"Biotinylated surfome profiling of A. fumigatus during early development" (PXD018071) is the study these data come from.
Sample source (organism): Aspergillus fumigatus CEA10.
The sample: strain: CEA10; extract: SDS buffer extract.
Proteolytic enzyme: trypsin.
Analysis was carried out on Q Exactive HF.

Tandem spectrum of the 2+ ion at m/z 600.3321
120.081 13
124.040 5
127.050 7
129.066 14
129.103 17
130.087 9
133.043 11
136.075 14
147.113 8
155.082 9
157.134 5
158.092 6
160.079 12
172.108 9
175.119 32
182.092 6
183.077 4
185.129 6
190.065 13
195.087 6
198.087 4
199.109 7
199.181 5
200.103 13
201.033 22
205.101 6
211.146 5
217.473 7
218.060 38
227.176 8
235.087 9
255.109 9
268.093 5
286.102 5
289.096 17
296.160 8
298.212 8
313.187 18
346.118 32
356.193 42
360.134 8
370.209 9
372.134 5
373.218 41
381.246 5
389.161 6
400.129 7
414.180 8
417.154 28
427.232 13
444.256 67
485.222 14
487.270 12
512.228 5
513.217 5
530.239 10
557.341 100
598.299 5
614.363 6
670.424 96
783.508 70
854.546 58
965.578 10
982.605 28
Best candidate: GC[+57.0215]QALILAPTR (99%)
Modified residues: carbamidomethylation on C2 | Error: +0.3 ppm | Matched intensity: 75% | Cleavages seen: 8 of 10 | Source protein: ATP-dependent RNA helicase eIF4A (tif1, Q4WX43) | Location: 93-103 | Organism: Aspergillus fumigatus | Observed mass: 1198.650 Da | Order not fixed by the main ion series: G1-C2, P9-T10
Labelled peaks: 133.04 (imm(C(cam))) | 157.13 (internal-AL-CO) | 158.09 (y1-NH3) | 172.11 (internal-QA-CO) | 175.12 (y1) | 185.13 (internal-AL) | 190.07 (a2) | 199.11 (internal-PT) | 199.18 (internal-LI-CO) | 200.10 (internal-QA) | 218.06 (b2) | 227.18 (internal-LI) | 289.10 (internal-C[+57.0215]Q) | 298.21 (internal-ALI) | 313.19 (internal-QAL) | 346.12 (b3) | 356.19 (y3-NH3) | 360.13 (internal-C[+57.0215]QA) | 373.22 (y3) | 389.16 (a4) | 400.13 (b4-NH3) | 417.15 (b4) | 427.23 (y4-NH3) | 444.26 (y4) | 512.23 (b5-H2O) | 513.22 (b5-NH3) | 530.24 (b5) | 557.34 (y5) | 670.42 (y6) | 783.51 (y7) | 854.55 (y8) | 965.58 (y9-NH3) | 982.61 (y9)